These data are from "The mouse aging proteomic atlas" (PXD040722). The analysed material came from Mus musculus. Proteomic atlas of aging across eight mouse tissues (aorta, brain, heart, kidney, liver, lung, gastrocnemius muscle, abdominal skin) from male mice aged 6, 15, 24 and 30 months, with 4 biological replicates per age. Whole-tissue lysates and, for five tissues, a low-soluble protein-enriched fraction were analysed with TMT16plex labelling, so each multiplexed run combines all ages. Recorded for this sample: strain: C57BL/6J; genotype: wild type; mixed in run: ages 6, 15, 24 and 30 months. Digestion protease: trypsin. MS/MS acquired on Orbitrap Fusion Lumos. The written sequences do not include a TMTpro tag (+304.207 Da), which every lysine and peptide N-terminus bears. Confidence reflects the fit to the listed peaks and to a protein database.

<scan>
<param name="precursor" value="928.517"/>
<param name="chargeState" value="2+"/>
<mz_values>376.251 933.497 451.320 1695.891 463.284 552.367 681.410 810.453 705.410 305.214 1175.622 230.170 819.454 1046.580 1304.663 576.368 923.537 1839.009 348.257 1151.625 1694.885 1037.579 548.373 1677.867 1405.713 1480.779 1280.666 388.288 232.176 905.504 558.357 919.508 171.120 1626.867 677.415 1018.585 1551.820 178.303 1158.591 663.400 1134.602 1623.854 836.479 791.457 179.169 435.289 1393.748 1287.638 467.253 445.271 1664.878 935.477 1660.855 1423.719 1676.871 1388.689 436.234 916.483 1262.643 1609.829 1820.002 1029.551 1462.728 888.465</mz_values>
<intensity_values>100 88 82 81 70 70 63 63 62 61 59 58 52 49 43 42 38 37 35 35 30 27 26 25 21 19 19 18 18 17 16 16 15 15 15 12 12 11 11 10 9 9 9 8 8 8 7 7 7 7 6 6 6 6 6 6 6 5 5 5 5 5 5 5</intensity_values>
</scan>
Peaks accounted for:
* 305.214 = tag ion
* 348.257 = a1
* 376.251 = b1
* 435.289 = a2
* 445.271 = b2-18
* 451.320 = y1
* 463.284 = b2
* 548.373 = a3
* 552.367 = y2
* 558.357 = b3-18
* 576.368 = b3
* 663.400 = y3-18
* 677.415 = a4
* 681.410 = y3
* 705.410 = b4
* 791.457 = a5
* 810.453 = y4
* 819.454 = b5
* 905.504 = a6
* 919.508 = prec-18^2+
* 923.537 = y5
* 933.497 = b6
* 1018.585 = a7
* 1029.551 = b7-17
* 1037.579 = y6
* 1046.580 = b7
* 1134.602 = y7-17
* 1151.625 = y7
* 1158.591 = b8-17
* 1175.622 = b8
* 1262.643 = y8-18
* 1280.666 = y8
* 1287.638 = b9-17
* 1304.663 = b9
* 1388.689 = b10-17
* 1393.748 = y9
* 1405.713 = b10
* 1480.779 = y10
Best match: ASLENNLEETK
How sure: 99%
Also possible: none close
Modified residues: only the fixed ones
Formula: C67[13C]14H136N16[15N]4O28
Bonds covered: 10 of 10
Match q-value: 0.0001
From protein: Keratin, type I cytoskeletal 14 (Krt14, Q61781)
Location: 359-369
Neutral mass: 1855.019 Da
Residues whose order the peaks leave open: none